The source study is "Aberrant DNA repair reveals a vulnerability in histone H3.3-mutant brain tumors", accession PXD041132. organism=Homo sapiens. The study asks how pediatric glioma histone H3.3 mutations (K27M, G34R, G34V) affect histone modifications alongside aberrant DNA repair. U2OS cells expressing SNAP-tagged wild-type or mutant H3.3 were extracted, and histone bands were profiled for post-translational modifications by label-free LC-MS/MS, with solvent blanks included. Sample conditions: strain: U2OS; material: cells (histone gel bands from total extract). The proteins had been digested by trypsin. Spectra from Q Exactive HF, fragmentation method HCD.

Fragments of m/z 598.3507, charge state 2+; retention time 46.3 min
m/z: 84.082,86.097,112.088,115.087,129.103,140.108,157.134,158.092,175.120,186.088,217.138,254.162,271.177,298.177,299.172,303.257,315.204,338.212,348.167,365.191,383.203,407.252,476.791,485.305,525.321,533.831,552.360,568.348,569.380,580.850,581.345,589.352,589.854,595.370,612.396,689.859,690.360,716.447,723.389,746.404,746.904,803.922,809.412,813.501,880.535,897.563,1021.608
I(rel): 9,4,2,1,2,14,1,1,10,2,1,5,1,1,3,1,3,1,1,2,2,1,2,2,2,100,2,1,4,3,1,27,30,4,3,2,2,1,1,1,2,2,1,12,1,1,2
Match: EPRPFPK(+56.03)LR (confidence 0.90)
Mods: propionylation on K7
Chemical formula: C56H90N16O13
Error: -0.4 ppm
Explained intensity: 75%
Bonds covered: 6 of 8
From protein: Thymidylate synthase (TYMS, P04818)
Taxon: Homo sapiens
Precursor neutral mass: 1194.687 Da
Residues the ladder does not order: P6-L8
Ions assigned: y(1) = 175.120 | y(4) = 569.380 | y(5) = 716.447 | y(6) = 813.501 | y(6)²⁺ = 407.252 | y(7)²⁺ = 485.305 | y(8)²⁺ = 533.831 | b(3) = 383.203 | y(1)-NH3 = 158.092 | y(2)-NH3 = 271.177 | y(7)-NH3²⁺ = 476.791 | y(8)-NH3²⁺ = 525.321 | b(3)-H2O = 365.191 | precursor-H2O²⁺ = 589.352 | internal PR = 254.162 | imm(L/I) = 86.097 | imm(R-NH3) = 112.088 | precursor-H2O²⁺ iso1 = 589.854